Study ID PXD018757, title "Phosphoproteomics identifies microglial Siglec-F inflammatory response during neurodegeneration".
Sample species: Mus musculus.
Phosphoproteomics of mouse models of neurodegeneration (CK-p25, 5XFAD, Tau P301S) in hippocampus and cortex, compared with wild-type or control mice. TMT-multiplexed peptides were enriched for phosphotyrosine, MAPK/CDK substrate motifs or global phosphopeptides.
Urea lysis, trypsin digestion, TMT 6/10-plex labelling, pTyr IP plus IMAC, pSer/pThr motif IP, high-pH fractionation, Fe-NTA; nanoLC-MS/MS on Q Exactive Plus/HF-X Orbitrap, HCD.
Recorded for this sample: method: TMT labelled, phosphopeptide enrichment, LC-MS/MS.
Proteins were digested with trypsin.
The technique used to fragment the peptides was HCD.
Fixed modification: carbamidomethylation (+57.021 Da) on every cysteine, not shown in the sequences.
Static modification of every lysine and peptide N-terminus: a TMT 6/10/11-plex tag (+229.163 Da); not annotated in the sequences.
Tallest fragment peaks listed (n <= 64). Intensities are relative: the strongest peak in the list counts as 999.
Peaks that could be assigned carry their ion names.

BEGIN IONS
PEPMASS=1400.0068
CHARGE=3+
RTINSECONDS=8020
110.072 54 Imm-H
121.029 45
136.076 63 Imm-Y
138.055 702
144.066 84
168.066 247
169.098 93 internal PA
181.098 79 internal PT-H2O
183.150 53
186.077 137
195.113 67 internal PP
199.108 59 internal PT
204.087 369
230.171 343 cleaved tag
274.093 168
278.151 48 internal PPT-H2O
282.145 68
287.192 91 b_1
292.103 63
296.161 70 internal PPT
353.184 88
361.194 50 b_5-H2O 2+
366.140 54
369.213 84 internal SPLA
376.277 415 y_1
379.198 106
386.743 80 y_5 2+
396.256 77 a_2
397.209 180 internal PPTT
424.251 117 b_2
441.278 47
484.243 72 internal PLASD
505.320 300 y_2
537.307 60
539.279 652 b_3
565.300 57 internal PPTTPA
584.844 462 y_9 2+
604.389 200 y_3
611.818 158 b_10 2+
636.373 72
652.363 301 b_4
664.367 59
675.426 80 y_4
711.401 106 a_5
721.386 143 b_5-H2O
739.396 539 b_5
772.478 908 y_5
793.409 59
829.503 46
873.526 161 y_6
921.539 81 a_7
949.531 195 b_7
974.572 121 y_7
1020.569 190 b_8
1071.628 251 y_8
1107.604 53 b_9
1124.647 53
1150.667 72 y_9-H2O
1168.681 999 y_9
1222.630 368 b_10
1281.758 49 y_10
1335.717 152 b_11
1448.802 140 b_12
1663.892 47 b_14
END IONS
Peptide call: GHDLSPLASDILTNTS[+79.9663]GSM[+15.9949]DEGDDYLPPTTPAVEK 0.40; alternatively GHDLSPLASDILTNTSGS[+79.9663]M[+15.9949]DEGDDYLPPTTPAVEK 0.30; alternatively GHDLSPLASDILTNT[+79.9663]SGSM[+15.9949]DEGDDYLPPTTPAVEK 0.20
Localization is not certain.
Protein match: Microtubule-associated protein 2 (Map2, P20357); Position in protein: 722-756; Organism: Mus musculus; Neutral mass: 4196.999 Da